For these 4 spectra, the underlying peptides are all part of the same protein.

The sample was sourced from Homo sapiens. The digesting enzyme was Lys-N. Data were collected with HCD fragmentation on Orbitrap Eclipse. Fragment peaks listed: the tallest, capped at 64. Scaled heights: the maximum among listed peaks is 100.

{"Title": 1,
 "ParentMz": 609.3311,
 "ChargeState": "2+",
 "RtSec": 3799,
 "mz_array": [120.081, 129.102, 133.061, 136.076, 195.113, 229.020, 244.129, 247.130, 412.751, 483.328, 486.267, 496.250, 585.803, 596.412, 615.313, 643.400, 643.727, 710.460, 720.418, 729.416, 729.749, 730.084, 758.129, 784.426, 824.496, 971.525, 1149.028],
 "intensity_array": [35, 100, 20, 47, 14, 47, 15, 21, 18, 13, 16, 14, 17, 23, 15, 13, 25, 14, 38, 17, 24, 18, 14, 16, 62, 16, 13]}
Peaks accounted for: y2 +LD 247.130, b4 483.328, b5 +I 596.412, b6 +N 710.460, b7 +N 824.496, b7^2 412.751, b8 +M(ox) 971.525, b8^2 486.267
Suggested sequence: KIQLINNM(ox)LD [firm, 99%]

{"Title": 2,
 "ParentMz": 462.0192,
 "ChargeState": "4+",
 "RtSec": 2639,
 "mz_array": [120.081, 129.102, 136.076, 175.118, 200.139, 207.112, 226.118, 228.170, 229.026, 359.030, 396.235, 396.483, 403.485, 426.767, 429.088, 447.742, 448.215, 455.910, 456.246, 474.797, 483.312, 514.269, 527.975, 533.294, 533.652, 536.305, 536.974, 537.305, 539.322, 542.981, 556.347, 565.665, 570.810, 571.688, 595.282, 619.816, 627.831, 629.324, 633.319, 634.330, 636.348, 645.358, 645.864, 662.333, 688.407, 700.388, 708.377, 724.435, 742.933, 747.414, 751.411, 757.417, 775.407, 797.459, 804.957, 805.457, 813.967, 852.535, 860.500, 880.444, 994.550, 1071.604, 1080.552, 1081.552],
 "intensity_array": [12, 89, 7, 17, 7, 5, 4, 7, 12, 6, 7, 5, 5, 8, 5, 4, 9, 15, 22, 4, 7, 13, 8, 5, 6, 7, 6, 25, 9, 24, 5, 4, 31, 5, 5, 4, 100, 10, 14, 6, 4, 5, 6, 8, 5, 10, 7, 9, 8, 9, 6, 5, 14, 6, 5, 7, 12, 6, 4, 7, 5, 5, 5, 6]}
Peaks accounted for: y5 533.294, y7 +AF 751.411, y8 +E 880.444, y12^2 645.358, b2 +KV 228.170, b5 +KAE 556.347, b7 +PA 724.435, b8 +K 852.535, b8^2 426.767, b9^2 +I 483.312, b15^2 813.967, b15^3 542.981, y12-H2O^2 636.348, b5-NH3 539.322, b9-NH3^2 474.797, b15-H2O^2 804.957, b15-NH3^2 805.457, immonium F 120.081, y12^2 13C 645.864
Suggested sequence: KVKAEPAKIEAFRASLS [firm, 99%]

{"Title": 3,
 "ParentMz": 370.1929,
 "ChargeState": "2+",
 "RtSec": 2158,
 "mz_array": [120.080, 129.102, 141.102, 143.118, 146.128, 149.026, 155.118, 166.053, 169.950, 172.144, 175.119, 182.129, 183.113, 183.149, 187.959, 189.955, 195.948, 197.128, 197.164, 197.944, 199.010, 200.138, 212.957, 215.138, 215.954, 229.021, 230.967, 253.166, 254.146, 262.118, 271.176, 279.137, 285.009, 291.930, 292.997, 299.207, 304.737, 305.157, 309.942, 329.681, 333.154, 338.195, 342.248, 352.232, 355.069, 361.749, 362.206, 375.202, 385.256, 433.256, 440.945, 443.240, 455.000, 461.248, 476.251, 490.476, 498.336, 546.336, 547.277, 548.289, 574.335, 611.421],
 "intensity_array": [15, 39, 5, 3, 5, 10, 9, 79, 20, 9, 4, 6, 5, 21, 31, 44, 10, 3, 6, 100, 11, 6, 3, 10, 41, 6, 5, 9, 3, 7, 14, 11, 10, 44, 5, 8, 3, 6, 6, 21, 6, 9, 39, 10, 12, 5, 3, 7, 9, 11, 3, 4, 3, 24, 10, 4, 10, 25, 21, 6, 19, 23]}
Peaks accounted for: y1 +M(ox) 166.053, y2 +L 279.137, b2 +KA 200.138, b5 +GGF 461.248, b6 +L 574.335, y2-CH4SO 215.138, y3-CH4SO 362.206, y5-CH4SO 476.251, b2-H2O 182.129, b2-NH3 183.113, b5-H2O 443.240, a2 172.144, a5 433.256, a6 546.336, precursor-CH4SO^2 338.195, immonium F 120.080
Suggested sequence: KAGGFLM(ox) [good, 95%]

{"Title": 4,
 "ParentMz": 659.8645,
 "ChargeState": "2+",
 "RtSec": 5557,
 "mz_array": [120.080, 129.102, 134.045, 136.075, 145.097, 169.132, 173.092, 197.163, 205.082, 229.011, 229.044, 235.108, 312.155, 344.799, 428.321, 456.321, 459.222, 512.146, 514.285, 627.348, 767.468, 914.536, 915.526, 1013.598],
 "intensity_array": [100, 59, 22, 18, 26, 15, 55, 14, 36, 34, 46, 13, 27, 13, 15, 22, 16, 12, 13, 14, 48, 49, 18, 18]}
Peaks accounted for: y1 +D 134.045, y2 +A 205.082, b4 456.321, b7 +PVD 767.468, b8 +F 914.536, b9 +V 1013.598, a4 428.321, internal TA-CO 145.097, internal TA 173.092, internal PVD 312.155, internal PVDF 459.222, immonium F 120.080
Suggested sequence: KITLPVDFVTAD [firm, 99%]

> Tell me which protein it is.
Phosphoglycerate kinase 1 (PGK1, P00558).

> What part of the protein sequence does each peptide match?
KVKAEPAKIEAFRASLS (139-155), KAGGFLM (184-190), KIQLINNMLD (220-229), KITLPVDFVTAD (279-290).

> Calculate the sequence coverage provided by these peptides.
The peptides include 46 of the 417 residues of the protein (11%).